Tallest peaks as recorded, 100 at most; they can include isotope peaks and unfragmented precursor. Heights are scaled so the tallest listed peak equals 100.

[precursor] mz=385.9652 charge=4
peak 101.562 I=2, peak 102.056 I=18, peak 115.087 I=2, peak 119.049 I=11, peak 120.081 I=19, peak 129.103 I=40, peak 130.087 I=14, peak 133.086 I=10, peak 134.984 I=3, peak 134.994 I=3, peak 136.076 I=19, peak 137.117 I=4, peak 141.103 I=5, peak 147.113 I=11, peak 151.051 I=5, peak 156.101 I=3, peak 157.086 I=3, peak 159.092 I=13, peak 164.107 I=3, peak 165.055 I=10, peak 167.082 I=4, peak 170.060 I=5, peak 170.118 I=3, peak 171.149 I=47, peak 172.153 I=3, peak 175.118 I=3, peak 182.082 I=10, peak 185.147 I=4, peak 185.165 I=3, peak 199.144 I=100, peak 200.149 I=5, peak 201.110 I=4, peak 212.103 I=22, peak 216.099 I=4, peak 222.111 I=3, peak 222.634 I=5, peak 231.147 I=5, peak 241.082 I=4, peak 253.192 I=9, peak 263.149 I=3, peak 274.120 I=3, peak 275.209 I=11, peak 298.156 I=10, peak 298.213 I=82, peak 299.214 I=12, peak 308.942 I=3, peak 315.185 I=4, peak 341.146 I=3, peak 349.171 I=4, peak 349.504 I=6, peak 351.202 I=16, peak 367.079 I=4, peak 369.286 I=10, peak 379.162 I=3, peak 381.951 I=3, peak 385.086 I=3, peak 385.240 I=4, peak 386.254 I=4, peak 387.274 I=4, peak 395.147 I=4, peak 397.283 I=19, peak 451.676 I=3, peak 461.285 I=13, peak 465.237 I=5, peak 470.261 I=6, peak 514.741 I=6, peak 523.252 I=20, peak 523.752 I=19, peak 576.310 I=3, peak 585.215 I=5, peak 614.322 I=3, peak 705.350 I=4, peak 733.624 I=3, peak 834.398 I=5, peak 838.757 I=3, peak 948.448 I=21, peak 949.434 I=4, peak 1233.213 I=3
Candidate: VVVVVPNEEDWKK [secure]
Modified residues: none | Molecular formula: C71H113N17O21 | Calculated monoisotopic mass: 1539.8297 Da | Matched intensity: 68% | Cleavages seen: 11 of 12 | From protein: Heterogeneous nuclear ribonucleoprotein U-like protein 2 (HNRNPUL2, Q1KMD3) | Protein positions: 559-571 | Precursor neutral mass: 1539.832 Da
Annotated peaks: y1 at 147.113, y2 at 275.209, y3 at 461.285, y3++ at 231.147, y4 at 576.310, y5 at 705.350, y6 at 834.398, y7 at 948.448, y8++ at 523.252, y8+++ at 349.171, b2 at 199.144, b3 at 298.213, b4 at 397.283, y1-H2O at 129.103, y1-NH3 at 130.087, y3-NH3++ at 222.634, y8-NH3++ at 514.741, a2 at 171.149, a4 at 369.286, int(PN) at 212.103, int(WK) at 315.185, int(PNE) at 341.146, int(PNEED) at 585.215, imm. E at 102.056, imm. W at 159.092, a2 13C at 172.153, b2 13C at 200.149, b3 13C at 299.214, y8+++ 13C at 349.504, y8++ 13C at 523.752

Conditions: Sample origin: Homo sapiens. Conditions of this sample: material: cultured cells; method: SILAC triplex (light, medium, heavy), Q Exactive HCD DDA; mixed cell types: embryonic stem cells, embryonic stem cell-derived MSC, bone marrow-derived MSC; extract: chromatin-bound protein fraction; fraction: 3. The proteins had been digested by trypsin. The peptide ions were fragmented by HCD.